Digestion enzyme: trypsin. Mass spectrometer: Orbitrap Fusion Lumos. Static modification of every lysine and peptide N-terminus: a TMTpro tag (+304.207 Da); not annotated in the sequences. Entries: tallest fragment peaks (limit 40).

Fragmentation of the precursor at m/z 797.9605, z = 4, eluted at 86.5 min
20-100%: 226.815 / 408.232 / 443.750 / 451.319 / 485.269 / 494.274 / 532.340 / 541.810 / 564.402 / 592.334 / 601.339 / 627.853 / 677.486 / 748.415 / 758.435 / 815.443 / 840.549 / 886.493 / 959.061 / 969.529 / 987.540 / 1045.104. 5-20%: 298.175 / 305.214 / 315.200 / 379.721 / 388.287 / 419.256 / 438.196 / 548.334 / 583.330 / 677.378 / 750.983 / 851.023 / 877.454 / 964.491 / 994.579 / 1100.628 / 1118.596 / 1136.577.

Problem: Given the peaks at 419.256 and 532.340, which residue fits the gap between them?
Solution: The distance between the peaks is 113.084, which fits the residue mass of leucine or isoleucine (L/I), 113.084.

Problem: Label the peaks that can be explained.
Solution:
305.214 whole tag
419.256 b1
451.319 y1
532.340 b2
548.334 internal KD
564.402 y2
677.378 internal EKD
677.486 y3
748.415 internal AEKD
750.983 y7^2+
758.435 b4
840.549 y4
851.023 y9^2+
886.493 b6
959.061 y11^2+
969.529 b7-18
987.540 b7
994.579 y12^2+
1045.104 y13^2+
1100.628 b8
1118.596 b16^2+

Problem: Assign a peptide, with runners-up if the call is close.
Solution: NLPEGATLTASQ[Deamidated]AEKDLYLLK (0.95)